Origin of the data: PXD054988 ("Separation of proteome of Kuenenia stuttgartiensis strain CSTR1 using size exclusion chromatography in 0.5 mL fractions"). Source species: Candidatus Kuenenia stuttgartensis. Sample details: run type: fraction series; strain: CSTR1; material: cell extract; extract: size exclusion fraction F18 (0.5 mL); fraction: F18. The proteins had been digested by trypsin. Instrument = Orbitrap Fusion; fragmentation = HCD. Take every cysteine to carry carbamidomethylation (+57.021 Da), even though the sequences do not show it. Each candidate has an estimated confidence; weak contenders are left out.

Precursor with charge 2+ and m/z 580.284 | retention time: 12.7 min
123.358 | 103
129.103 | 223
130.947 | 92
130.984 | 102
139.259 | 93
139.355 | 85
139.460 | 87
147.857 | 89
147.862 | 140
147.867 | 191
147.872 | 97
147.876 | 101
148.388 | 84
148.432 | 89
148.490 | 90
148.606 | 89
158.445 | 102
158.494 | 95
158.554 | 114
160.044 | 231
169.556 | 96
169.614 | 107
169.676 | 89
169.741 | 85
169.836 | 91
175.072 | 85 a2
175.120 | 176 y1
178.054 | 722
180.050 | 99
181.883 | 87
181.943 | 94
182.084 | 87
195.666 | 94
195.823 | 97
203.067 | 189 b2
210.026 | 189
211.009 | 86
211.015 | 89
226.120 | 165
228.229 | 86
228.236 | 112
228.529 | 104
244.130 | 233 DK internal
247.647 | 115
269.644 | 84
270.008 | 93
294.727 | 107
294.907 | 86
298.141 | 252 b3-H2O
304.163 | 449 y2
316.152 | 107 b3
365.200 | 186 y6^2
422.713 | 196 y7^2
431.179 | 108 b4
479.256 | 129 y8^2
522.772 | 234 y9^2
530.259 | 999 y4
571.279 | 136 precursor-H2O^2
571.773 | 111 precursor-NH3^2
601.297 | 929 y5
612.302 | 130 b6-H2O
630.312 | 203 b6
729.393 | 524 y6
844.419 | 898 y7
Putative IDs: {"DSIDKAPEER": 0.99}
PTMs: none; Explained intensity: 54%; Cleavages seen: 8 of 9; Precursor neutral mass: 1158.553 Da